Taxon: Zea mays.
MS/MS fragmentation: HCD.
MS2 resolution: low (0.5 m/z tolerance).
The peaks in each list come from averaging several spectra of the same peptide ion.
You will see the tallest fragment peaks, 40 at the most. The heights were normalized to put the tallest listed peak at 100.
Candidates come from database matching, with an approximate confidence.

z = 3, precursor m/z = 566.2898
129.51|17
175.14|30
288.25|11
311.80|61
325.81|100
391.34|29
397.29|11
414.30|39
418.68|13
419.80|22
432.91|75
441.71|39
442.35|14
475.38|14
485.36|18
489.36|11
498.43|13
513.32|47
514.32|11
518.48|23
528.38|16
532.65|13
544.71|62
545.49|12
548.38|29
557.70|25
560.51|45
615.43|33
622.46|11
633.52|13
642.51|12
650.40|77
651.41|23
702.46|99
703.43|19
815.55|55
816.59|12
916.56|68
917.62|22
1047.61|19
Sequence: RVQEHMTLSSNPAAR
Confidence: secure
Other candidates: none close
PTMs: none
Bond coverage: 9 of 14
Order not fixed by the main ion series: R1-E4, P12-A14
Identified fragments:
325.81 → b5^2+
702.46 → y7
650.40 → b5
432.91 → b7-18^2+ or y12-18^3+
916.56 → y9
815.55 → y8
513.32 → b4
560.51 → p-18^3+
441.71 → b7^2+
414.30 → y4
615.43 → y6
175.14 → y1
391.34 → b6^2+
651.41 → b5 13C
917.62 → y9 13C
703.43 → y7 13C
1047.61 → y10
485.36 → a4
528.38 → y5
498.43 → b8^2+
816.59 → y8 13C
642.51 → b11^2+
397.29 → y4-17
514.32 → b4 13C
489.36 → b8-18^2+